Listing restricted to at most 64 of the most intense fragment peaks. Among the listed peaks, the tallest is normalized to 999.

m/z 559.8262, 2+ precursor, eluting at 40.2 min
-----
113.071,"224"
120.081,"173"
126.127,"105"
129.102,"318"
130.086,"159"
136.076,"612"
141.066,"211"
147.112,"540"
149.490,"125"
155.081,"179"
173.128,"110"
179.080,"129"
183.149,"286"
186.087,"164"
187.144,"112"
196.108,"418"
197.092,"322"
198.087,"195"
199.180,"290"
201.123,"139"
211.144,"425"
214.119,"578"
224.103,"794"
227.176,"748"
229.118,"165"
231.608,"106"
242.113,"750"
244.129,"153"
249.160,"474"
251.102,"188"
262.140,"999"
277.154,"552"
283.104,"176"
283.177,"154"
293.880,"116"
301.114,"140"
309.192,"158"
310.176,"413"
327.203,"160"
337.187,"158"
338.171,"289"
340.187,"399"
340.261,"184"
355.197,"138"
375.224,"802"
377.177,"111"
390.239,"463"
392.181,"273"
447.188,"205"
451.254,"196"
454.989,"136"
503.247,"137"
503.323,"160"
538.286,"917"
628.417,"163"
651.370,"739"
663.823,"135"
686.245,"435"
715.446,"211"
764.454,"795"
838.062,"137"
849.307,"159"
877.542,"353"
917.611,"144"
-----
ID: (+26.02)-NTLIIYLDK
Probability correct: 80%
Precursor neutral mass: 1117.638 Da
Annotated peaks: 147.112 (y1), 262.140 (y2), 375.224 (y3), 538.286 (y4), 651.370 (y5), 764.454 (y6), 877.542 (y7), 141.066 (b1), 242.113 (b2), 355.197 (b3), 129.102 (y1-H2O), 130.086 (y1-NH3), 244.129 (y2-H2O), 224.103 (b2-H2O), 337.187 (b3-H2O), 338.171 (b3-NH3), 451.254 (b4-NH3), 113.071 (a1), 214.119 (a2), 327.203 (a3), 199.180 (int(LI-CO)), 201.123 (int(LD-CO)), 227.176 (int(LI)), 229.118 (int(LD)), 249.160 (int(IY-CO)), 277.154 (int(IY)), 340.261 (int(LII)), 390.239 (int(IIY)), 392.181 (int(YLD)), 503.323 (int(LIIY)), 136.076 (imm Y)

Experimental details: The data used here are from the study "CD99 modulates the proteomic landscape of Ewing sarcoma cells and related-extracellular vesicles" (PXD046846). Sample organism: Homo sapiens. Conditions of this sample: strain: TC-71; material: extracellular vesicles from cell culture medium; health: Ewing sarcoma; medium: IMDM with 10% vesicle-depleted fetal bovine serum; time: 24 h conditioning; extract: RIPA lysate, tryptic digest. Digested with trypsin. The experiment used Q Exactive as its mass spectrometer.